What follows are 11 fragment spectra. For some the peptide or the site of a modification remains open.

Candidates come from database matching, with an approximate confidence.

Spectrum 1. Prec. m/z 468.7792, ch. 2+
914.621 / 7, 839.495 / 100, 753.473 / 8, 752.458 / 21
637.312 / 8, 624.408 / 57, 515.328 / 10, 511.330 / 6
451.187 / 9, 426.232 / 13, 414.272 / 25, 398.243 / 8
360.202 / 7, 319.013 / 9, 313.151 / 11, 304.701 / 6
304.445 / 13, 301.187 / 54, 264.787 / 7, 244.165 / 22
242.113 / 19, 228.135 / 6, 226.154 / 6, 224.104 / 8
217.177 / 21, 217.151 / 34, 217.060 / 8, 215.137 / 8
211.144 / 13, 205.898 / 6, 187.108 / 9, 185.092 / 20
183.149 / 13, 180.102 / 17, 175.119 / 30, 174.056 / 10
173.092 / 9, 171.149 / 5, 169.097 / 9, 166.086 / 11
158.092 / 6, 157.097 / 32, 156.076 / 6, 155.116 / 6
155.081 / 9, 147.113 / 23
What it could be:
1. PSGAPIIGPK, 90%
Mods: none; Precursor error: -0.2 ppm; Intensity explained: 56%
Fragment matches: 147.113 (y(1)), 244.165 (y(2)), 301.187 (y(3)), 414.272 (y(4)), 624.408 (y(6)), 839.495 (y(9)), 185.092 (b(2)), 242.113 (b(3)), 313.151 (b(4)), 226.154 (y(2)-H2O), 224.104 (b(3)-H2O), 157.097 (a(2)), 155.081 (internal-GP), 169.097 (internal-AP), 183.149 (internal-PI-CO), 211.144 (internal-PI)

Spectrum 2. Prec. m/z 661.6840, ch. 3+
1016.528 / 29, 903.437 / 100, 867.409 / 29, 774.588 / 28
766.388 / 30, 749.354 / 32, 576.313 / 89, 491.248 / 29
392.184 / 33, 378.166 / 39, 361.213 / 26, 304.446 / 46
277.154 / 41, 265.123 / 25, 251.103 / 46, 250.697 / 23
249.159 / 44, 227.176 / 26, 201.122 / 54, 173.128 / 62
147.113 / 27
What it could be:
1. LSYLDVYLIHW(+3.99)PQGFK, 40%
Fragment matches: 147.113 (y(1)), 576.313 (y(5)), 766.388 (y(6)), 903.437 (y(7)), 1016.528 (y(8)), 201.122 (b(2)), 277.154 (y(2)-NH3), 749.354 (y(6)-NH3), 173.128 (a(2)), 227.176 (internal-LI), 251.103 (internal-SY), 378.166 (internal-DVY), 392.184 (internal-YLD), 491.248 (internal-YLDV)

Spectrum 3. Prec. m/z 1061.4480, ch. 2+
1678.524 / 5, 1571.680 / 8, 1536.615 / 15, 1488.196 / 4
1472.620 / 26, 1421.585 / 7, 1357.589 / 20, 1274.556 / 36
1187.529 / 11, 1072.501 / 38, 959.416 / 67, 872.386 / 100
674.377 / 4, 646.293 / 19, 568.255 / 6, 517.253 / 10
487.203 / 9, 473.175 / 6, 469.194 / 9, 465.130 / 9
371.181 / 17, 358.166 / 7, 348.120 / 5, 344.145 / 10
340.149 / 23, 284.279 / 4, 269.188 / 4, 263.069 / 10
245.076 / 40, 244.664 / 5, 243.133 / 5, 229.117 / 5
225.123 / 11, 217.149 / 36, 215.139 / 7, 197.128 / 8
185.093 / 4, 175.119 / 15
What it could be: unidentified

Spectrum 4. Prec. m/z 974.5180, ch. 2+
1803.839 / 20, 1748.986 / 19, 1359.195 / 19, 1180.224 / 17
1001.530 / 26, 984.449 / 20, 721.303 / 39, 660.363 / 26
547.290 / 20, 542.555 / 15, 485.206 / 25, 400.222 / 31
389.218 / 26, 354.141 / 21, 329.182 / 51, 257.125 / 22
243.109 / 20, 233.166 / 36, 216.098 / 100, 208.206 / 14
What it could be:
1. TNIAFLQNVLNNQQFLA, 90%
Mods: none; Precursor error: +0.0 ppm; Intensity explained: 57%; Protein match: Pyruvate carboxylase, mitochondrial (PC, P11498); Residues: 457-473
Fragment matches: 216.098 (b(2)), 329.182 (b(3)), 400.222 (b(4)), 547.290 (b(5)), 660.363 (b(6)), 1001.530 (b(9)), 243.109 (internal-QN), 257.125 (internal-QQ), 389.218 (internal-FLQ)

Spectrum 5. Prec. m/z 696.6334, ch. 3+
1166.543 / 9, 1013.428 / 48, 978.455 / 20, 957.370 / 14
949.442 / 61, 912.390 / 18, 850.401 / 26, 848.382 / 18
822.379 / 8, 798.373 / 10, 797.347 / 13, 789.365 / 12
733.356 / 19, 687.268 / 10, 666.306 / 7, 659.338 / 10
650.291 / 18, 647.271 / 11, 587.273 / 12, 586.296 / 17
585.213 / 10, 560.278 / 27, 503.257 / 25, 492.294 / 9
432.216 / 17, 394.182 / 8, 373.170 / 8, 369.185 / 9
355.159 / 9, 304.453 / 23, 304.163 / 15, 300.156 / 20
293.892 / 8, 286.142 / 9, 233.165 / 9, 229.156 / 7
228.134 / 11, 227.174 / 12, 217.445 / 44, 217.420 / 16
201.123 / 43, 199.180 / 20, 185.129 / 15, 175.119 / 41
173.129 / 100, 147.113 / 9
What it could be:
1. SLGDVDDGDTVTDFM(+15.99)AQER with an M+1 precursor, 99%
Mods: oxidation on M15; Intensity explained: 53%; Protein match: Ribosome-releasing factor 2, mitochondrial (GFM2, Q969S9); Residues: 99-117
Fragment matches: 175.119 (y(1)), 304.163 (y(2)), 432.216 (y(3)), 503.257 (y(4)), 650.291 (y(5)), 797.347 (y(6)), 912.390 (y(7)), 1013.428 (y(8)), 201.123 (b(2)), 373.170 (b(4)), 587.273 (b(6)), 586.296 (y(5)-CH4SO), 949.442 (y(8)-CH4SO), 355.159 (b(4)-H2O), 957.370 (b(10)-H2O), 173.129 (a(2)), 286.142 (internal-LGD)

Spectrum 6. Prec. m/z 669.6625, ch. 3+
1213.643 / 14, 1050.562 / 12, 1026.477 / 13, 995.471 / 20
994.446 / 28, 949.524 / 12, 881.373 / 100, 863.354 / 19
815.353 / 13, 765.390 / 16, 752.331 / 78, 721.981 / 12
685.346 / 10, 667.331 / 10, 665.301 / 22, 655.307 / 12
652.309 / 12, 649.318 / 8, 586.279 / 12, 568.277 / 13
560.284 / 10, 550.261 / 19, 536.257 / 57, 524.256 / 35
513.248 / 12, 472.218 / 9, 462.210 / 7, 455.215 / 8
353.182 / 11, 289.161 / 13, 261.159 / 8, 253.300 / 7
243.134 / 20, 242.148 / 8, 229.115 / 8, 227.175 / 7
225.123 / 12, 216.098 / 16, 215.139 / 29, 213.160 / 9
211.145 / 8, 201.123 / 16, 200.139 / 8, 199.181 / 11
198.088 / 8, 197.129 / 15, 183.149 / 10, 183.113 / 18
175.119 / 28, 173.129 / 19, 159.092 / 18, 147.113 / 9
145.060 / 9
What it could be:
1. ELQNTVSQLLESEGW(+3.99)NR, 90%
Mods: oxidation to kynurenine on W15; Precursor error: -2.4 ppm; Intensity explained: 58%; Protein match: tRNA methyltransferase 10 homolog C (TRMT10C, Q7L0Y3); Residues: 219-235
Fragment matches: 175.119 (y(1)), 289.161 (y(2)), 536.257 (y(4)), 665.301 (y(5)), 752.331 (y(6)), 881.373 (y(7)), 243.134 (b(2)), 586.279 (b(5)), 685.346 (b(6)), 462.210 (y(3)-NH3), 225.123 (b(2)-H2O), 353.182 (b(3)-H2O), 568.277 (b(5)-H2O), 215.139 (a(2)), 173.129 (internal-TV-CO), 183.113 (internal-TV-H2O), 198.088 (internal-NT-H2O), 199.181 (internal-LL-CO), 201.123 (internal-TV), 216.098 (internal-NT), 227.175 (internal-LL), 242.148 (internal-LQ), 159.092 (immonium W)

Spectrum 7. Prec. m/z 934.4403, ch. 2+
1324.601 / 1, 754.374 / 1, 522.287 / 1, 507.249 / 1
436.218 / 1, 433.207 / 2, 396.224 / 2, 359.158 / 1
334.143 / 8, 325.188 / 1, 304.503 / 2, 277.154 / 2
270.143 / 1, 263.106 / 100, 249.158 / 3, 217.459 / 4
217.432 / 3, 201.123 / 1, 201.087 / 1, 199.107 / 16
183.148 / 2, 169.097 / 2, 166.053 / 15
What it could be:
1. YLSSVSSQETQGGPLAPM(+15.99), 90%
Mods: oxidation on M18; Precursor error: -0.5 ppm; Intensity explained: 89%; Protein match: Methylcrotonoyl-CoA carboxylase subunit alpha, mitochondrial (MCCC1, Q96RQ3); Residues: 636-653
Fragment matches: 166.053 (y(1)), 263.106 (y(2)), 334.143 (y(3)), 277.154 (b(2)), 1324.601 (b(13)), 199.107 (y(2)-CH4SO), 270.143 (y(3)-CH4SO), 433.207 (b(4)-H2O), 249.158 (a(2)), 169.097 (internal-AP), 201.123 (internal-LS), 325.188 (internal-GGPL), 359.158 (internal-QET)

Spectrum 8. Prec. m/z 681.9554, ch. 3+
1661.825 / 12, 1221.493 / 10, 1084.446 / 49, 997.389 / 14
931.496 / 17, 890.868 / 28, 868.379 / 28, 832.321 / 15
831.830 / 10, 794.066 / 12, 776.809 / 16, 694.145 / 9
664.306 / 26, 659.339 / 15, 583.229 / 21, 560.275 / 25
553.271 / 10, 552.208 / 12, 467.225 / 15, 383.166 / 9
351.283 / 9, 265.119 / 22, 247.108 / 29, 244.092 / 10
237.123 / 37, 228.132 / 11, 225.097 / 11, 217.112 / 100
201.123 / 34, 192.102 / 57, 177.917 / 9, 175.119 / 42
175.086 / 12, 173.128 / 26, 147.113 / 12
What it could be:
1. YTVQDESHSEWVSC[+119.0041]VR, 40%
Fragment matches: 175.119 (y(1)), 583.229 (y(4)), 868.379 (y(6)), 1084.446 (y(8)), 1221.493 (y(9)), 776.809 (y(12)^2+), 265.119 (b(2)), 831.830 (y(13)-H2O^2+), 832.321 (y(13)-NH3^2+), 247.108 (b(2)-H2O), 237.123 (a(2))

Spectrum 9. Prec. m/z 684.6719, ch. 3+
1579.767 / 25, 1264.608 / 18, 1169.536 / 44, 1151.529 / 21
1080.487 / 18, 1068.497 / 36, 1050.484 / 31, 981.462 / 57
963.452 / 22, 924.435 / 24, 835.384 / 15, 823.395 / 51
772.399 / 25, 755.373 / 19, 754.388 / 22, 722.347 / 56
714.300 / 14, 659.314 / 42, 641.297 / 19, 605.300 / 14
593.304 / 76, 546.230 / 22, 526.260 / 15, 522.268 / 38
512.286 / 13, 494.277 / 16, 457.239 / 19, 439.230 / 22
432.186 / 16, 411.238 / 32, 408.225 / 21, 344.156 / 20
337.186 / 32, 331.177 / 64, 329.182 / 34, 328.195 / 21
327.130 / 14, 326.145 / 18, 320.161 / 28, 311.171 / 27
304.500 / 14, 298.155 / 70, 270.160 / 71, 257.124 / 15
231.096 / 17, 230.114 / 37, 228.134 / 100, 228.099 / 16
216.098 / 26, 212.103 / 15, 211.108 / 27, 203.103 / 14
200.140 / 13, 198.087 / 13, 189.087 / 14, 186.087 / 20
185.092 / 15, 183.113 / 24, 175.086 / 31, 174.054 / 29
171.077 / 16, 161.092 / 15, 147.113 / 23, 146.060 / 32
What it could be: none found

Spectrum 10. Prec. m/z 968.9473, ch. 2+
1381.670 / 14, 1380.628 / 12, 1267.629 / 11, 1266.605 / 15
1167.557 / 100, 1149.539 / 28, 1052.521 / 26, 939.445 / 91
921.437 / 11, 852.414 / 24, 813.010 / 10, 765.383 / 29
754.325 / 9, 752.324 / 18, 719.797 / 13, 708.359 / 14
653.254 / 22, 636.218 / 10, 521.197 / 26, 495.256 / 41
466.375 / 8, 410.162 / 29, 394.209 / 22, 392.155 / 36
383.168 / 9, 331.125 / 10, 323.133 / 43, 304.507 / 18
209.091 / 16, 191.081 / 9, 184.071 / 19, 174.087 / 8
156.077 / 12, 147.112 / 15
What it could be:
1. EPNSENVDISSGGGVTGW(+3.99)K, 90%
Mods: oxidation to kynurenine on W18; Precursor error: -0.5 ppm; Intensity explained: 70%; Protein match: Ras-related protein Rab-10 (RAB10, P61026); Residues: 178-196
Fragment matches: 147.112 (y(1)), 394.209 (y(3)), 495.256 (y(4)), 708.359 (y(7)), 765.383 (y(8)), 852.414 (y(9)), 939.445 (y(10)), 1052.521 (y(11)), 1167.557 (y(12)), 1266.605 (y(13)), 921.437 (y(10)-H2O), 1149.539 (y(12)-H2O), 209.091 (b(2)-H2O), 323.133 (b(3)-H2O), 410.162 (b(4)-H2O), 653.254 (b(6)-H2O), 752.324 (b(7)-H2O)

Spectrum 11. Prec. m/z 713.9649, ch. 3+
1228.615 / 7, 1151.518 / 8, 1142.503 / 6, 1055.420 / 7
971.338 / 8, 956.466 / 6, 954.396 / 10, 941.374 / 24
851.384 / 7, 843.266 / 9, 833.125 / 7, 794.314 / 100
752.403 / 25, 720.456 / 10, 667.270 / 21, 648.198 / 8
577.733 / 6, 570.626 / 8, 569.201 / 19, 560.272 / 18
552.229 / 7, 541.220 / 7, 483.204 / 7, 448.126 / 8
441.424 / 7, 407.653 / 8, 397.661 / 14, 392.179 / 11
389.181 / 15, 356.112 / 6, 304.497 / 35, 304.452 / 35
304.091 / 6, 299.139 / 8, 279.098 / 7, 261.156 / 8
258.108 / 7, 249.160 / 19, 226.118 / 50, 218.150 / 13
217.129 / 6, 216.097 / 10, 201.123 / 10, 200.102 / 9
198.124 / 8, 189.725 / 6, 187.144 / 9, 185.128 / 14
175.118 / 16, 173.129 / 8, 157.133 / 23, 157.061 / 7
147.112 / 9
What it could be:
1. IAPQYYDM[+15.9949]SNFPQC[+119.0041]EAK, 40%
Fragment matches: 147.112 (y(1)), 218.150 (y(2)), 569.201 (y(4)), 794.314 (y(6)), 397.661 (y(6)^2+), 941.374 (y(7)), 1055.420 (y(8)), 185.128 (b(2)), 851.384 (b(7)), 201.123 (y(2)-NH3), 157.133 (a(2)), 389.181 (internal-PQY), 448.126 (internal-PQC[+119.0041]), 667.270 (internal-PQYYD)

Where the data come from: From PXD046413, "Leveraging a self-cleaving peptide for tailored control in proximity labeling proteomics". The sample comes from Homo sapiens. Proteolysis: trypsin. Instrument for these spectra: Q Exactive HF. Charge deconvolution was applied to those fragments whose charge was readable.